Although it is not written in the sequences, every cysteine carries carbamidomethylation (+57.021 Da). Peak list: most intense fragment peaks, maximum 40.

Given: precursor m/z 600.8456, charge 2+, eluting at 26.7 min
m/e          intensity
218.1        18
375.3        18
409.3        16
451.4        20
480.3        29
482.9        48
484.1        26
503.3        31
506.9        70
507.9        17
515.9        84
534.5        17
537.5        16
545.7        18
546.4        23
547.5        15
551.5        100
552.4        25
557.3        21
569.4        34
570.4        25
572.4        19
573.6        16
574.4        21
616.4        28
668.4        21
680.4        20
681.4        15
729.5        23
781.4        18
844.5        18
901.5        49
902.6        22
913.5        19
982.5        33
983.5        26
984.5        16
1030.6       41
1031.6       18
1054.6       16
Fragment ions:
| m/z | ion |
|---|---|
| 375.3 | y3 +VEK |
| 503.3 | y4 +K |
| 616.4 | y5 +I |
| 729.5 | y6 +I |
| 844.5 | y7 +D |
| 901.5 | y8 +G |
| 451.4 | y8++ |
| 1030.6 | y9 +E |
| 515.9 | y9++ |
| 551.5 | y10++ +A |
| 1054.6 | b10 |
| 506.9 | y9-H2O++ |
| 680.4 | b7-H2O |
| 557.3 | a6 |
| 902.6 | y8 iso1 |
| 1031.6 | y9 iso1 |
Putative peptide: VAEGDIIKVEK
Confidence: high, 99%
Chemical formula: C53H93N13O18
Monoisotopic mass: 1199.6762 Da
Explained intensity: 52%
Bond coverage: 9 of 10
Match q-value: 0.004
Precursor neutral mass: 1199.677 Da

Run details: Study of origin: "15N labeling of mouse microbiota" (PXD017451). Sample details: organism: Mus musculus gut microbiota; material: stool; treatment: 15N-labelled diet; mixture: labelled sample plus unlabelled day 0 reference. Protease for the digest: trypsin. The measurements used LTQ Orbitrap Elite as the mass spectrometer and CID for fragmentation. Fragments were measured at unit resolution, so match them within 0.5 m/z.